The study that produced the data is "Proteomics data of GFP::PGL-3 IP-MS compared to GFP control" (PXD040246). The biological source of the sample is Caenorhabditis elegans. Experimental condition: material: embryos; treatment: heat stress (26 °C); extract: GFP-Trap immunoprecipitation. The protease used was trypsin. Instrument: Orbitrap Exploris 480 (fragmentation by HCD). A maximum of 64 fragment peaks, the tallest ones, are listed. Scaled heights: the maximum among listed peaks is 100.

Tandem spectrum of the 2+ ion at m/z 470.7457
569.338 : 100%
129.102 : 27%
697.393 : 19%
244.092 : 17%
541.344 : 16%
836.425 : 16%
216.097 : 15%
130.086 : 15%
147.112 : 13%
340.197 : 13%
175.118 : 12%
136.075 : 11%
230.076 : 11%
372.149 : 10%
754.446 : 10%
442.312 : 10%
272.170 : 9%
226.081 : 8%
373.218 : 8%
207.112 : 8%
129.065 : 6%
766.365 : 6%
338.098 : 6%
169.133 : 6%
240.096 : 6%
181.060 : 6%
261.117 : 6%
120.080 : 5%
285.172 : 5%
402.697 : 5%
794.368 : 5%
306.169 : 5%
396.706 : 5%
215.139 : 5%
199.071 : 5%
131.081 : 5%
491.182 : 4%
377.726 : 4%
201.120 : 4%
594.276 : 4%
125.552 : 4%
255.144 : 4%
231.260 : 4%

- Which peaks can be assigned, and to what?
  y1 175.118
y2 272.170
y3 373.218
y5 569.338
y5++ 285.172
y6 697.393
b2 244.092
b3 372.149
b7 766.365
y2-NH3 255.144
y6-H2O++ 340.197
b2-H2O 226.081
a2 216.097
internal VT 201.120

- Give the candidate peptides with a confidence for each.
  {"NEQPVTPR": 0.95}

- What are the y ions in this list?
  y1, y2, y3, y5 and y6.

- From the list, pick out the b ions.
  b2, b3 and b7.

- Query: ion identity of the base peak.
  The ion observed at m/z 569.338 is y5. It represents the last 5 residues (PVTPR), charge 1+.